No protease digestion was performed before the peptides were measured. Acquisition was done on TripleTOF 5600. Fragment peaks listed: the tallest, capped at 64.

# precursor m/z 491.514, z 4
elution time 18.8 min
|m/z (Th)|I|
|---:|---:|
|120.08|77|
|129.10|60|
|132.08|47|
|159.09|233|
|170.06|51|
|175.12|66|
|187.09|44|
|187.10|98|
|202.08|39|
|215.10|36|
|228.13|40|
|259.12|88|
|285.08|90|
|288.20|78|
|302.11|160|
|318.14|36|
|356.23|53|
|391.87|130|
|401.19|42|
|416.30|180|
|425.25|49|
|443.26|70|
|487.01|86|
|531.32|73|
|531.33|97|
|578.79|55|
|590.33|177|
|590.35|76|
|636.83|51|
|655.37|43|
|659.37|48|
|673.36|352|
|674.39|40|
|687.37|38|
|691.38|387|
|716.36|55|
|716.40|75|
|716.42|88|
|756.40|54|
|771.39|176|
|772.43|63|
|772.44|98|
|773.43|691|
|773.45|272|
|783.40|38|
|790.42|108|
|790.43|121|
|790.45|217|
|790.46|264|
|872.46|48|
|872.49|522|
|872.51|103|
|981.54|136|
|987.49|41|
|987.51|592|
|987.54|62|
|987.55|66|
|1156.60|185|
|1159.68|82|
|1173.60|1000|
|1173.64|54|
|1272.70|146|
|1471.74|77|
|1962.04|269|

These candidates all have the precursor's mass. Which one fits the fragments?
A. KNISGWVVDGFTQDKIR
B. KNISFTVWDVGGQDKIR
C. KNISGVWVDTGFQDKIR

Select B (KNISFTVWDVGGQDKIR). Matched fragment ions of the b and y series: 7 for A, 19 for B and 7 for C.

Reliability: near certain
Annotation: F immonium = 120.08, W immonium = 159.09, y1 = 175.12, internal DV-28 = 187.10, internal DV = 215.10, internal NI = 228.13, y2 = 288.20, internal WD = 302.11, b3 = 356.23, y10(3+) = 391.87, internal VWD = 401.19, y3 = 416.30, b4-18 = 425.25, b4 = 443.26, precursor-18(4+) = 487.01, y4 = 531.33, y10-17(2+) = 578.79, b5 = 590.33, y11(2+) = 636.83, y5 = 659.37, b6-18 = 673.36, y12(2+) = 687.37, b6 = 691.38, y6 = 716.40, y7-17 = 756.40, b7-18 = 772.43, y7 = 773.43, b7 = 790.45, y8 = 872.49, y9 = 987.51, y10-17 = 1156.60, y10 = 1173.60, y11 = 1272.70